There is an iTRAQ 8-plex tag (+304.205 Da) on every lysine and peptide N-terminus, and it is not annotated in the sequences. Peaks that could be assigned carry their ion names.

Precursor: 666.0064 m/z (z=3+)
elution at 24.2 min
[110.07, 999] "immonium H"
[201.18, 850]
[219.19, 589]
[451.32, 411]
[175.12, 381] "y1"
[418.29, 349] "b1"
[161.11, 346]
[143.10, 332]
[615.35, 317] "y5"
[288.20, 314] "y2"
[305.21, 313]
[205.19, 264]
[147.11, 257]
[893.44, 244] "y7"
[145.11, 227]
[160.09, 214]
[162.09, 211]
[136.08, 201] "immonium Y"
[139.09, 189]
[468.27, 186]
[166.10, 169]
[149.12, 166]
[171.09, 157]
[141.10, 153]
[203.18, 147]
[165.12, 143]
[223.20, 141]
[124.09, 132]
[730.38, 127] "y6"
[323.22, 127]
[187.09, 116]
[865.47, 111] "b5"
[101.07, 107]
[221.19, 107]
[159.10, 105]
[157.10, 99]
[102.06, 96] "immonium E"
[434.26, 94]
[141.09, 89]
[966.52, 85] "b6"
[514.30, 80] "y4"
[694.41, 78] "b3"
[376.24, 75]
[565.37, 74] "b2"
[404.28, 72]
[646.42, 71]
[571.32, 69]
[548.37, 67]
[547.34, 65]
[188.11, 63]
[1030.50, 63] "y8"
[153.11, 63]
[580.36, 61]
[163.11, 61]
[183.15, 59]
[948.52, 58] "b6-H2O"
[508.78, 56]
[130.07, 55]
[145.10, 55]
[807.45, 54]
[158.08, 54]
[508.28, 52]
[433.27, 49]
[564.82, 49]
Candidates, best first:
  IFEGNTHYDTPELR 99%
PTMs: only the fixed ones
Intensity explained: 32%
Protein match: Neuropilin (A0A3Q1EDZ5)
Observed mass: 1994.997 Da
Residues the ladder does not order: G4-N5, P11-E12

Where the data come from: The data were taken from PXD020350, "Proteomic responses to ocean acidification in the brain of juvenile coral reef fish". The sample was sourced from Acanthochromis polyacanthus. Cleaved with trypsin. MS instrument: Q Exactive HF.